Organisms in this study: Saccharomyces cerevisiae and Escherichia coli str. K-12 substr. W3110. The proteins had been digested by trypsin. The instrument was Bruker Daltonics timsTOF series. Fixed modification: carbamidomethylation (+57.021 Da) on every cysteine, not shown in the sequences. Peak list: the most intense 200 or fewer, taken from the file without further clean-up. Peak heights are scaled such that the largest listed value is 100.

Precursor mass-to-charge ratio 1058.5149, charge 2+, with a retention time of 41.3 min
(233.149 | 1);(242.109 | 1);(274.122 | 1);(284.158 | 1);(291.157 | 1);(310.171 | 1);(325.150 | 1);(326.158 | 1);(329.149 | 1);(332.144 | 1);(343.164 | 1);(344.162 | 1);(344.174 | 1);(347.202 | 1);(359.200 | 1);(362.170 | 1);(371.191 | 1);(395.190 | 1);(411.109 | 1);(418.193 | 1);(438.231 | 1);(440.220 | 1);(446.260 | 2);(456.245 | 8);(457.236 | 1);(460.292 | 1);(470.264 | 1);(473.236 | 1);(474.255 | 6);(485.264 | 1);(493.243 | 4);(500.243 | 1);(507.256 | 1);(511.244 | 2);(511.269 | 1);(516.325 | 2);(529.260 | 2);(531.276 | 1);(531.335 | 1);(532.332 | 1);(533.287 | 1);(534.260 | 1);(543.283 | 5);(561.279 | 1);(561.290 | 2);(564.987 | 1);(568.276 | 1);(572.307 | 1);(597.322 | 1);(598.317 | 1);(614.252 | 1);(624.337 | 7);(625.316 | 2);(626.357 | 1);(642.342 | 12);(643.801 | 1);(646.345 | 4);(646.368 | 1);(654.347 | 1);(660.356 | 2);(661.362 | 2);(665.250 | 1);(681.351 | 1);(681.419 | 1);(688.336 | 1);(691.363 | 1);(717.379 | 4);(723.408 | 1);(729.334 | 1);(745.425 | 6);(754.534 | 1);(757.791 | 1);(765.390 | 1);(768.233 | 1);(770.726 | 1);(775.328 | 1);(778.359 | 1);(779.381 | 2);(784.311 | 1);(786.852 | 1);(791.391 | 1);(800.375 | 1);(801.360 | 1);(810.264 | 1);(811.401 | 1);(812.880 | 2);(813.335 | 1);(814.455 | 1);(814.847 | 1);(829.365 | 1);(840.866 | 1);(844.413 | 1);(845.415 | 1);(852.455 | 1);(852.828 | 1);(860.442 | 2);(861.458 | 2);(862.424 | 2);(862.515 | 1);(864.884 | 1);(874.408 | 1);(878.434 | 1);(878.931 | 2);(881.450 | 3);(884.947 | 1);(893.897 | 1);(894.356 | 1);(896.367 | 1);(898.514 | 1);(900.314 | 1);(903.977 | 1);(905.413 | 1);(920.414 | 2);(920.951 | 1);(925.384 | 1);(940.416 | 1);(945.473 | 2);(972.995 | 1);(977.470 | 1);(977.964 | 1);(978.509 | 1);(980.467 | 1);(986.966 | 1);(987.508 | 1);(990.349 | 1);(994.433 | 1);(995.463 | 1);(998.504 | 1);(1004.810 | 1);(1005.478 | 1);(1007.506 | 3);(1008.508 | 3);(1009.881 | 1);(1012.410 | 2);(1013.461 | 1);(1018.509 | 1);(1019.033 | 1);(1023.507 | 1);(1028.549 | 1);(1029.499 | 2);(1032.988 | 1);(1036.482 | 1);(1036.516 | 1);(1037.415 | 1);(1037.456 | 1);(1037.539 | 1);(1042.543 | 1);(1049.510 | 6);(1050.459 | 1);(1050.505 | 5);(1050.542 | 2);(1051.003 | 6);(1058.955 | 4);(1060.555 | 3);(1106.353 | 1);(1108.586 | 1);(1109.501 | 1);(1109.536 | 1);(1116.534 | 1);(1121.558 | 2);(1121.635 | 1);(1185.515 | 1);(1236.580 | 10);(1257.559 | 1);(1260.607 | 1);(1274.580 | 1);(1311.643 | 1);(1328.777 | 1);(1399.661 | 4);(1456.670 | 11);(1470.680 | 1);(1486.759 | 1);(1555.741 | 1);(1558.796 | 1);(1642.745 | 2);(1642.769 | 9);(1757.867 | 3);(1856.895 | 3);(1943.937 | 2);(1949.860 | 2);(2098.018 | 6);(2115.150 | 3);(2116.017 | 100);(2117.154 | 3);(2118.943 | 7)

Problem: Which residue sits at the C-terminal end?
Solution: Residue: arginine (R).

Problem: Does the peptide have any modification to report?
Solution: Modifications to report: none.

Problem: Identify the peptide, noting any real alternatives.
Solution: ATSTISVGYDNFDVDALTAR
Match probability: 99%

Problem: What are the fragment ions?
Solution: [(242.109, "b3-H2O"), (343.164, "b4-H2O"), (347.202, "y3"), (362.170, "int(FDV)"), (446.260, "a5"), (456.245, "b5-H2O"), (460.292, "y4"), (474.255, "b5"), (531.335, "y5"), (543.283, "b6-H2O"), (561.279, "y10(2+)"), (561.290, "b6"), (642.342, "b7-H2O"), (646.345, "y6"), (660.356, "b7"), (717.379, "b8"), (745.425, "y7"), (778.359, "y14(2+)"), (812.880, "y15-H2O(2+)"), (860.442, "y8"), (862.424, "b9-H2O"), (878.434, "y16(2+)"), (977.470, "b10-H2O"), (995.463, "b10"), (1007.506, "y9"), (1008.508, "y9 M+1"), (1049.510, "parent-H2O(2+)"), (1109.501, "b11"), (1121.558, "y10"), (1236.580, "y11"), (1399.661, "y12"), (1456.670, "y13"), (1470.680, "b14"), (1555.741, "y14"), (1642.769, "y15"), (1856.895, "y17"), (1943.937, "y18"), (2116.017, "parent")]

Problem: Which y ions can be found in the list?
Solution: y3, y4, y5, y6, y7, y8, y9, y10, y11, y12, y13, y14, y15, y16, y17 and y18.

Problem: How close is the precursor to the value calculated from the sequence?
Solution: With a calculated m/z of 1058.5133, the error comes to +1.5 ppm.

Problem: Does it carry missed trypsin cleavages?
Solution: No missed sites.